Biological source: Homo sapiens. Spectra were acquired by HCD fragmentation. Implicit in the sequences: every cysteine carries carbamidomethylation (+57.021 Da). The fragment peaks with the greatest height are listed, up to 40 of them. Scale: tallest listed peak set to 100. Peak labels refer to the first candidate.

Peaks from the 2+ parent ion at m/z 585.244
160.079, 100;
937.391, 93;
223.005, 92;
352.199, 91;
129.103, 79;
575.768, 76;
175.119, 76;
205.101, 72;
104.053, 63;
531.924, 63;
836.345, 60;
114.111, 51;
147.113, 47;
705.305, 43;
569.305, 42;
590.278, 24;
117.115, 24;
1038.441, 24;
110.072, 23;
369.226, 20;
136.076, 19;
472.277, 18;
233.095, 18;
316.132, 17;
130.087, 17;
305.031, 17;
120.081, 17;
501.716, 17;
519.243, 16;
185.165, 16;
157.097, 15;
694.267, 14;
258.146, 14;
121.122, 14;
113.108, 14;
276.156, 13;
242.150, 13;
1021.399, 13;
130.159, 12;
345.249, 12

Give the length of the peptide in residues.
Residues: 10.

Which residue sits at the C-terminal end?
That is lysine (K).

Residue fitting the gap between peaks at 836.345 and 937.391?
The difference is 101.046, which corresponds to threonine (T), residue mass 101.048.

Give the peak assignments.
y8 937.391, y1-H2O 129.103, a2 205.101, immonium M 104.053, y7 836.345, y1 147.113, y6 705.305, y5 590.278, y9 1038.441, b2 233.095, b3-H2O 316.132, y1-NH3 130.087, y4 519.243, y2-H2O 258.146, y2 276.156

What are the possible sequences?
MTTMDANEEK
Reliability: firm